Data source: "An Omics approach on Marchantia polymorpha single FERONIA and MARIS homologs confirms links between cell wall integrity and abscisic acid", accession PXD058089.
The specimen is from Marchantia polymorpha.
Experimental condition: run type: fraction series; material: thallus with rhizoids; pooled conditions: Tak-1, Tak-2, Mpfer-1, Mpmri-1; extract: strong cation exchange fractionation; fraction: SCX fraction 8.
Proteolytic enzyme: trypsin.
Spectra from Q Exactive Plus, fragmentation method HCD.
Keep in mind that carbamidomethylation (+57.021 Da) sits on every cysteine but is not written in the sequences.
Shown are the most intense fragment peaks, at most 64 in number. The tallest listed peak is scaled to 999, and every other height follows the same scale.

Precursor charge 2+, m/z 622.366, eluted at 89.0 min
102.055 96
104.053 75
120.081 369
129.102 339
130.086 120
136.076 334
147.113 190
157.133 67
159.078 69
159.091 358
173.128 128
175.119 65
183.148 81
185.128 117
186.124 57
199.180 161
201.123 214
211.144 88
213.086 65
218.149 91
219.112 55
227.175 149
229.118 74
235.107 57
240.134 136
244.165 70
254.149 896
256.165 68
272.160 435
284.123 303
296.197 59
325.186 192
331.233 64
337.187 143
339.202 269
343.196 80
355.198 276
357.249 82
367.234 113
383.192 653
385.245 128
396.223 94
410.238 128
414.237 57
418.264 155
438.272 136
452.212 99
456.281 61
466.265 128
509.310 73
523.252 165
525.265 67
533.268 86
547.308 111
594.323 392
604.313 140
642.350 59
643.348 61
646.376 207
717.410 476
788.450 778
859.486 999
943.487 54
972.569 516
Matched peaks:
- 102.055: immonium E
- 129.102: y(1)-H2O
- 130.086: y(1)-NH3
- 147.113: y(1)
- 157.133: internal LA-CO
- 159.078: b(2)
- 185.128: internal LA
- 199.180: internal IL-CO
- 201.123: y(2)-NH3
- 218.149: y(2)
- 227.175: internal IL
- 229.118: internal VE
- 244.165: a(3)
- 254.149: b(3)-H2O
- 256.165: internal LAA
- 272.160: b(3)
- 331.233: y(3)
- 357.249: a(4)
- 367.234: b(4)-H2O
- 385.245: b(4)
- 418.264: y(4)
- 438.272: b(5)-H2O
- 456.281: b(5)
- 509.310: b(6)-H2O
- 547.308: y(5)
- 646.376: y(6)
- 717.410: y(7)
- 788.450: y(8)
- 859.486: y(9)
- 972.569: y(10)
Top hit: ASILAAAVESLAK 99%
Modifications: none | Formula: C55H98N14O18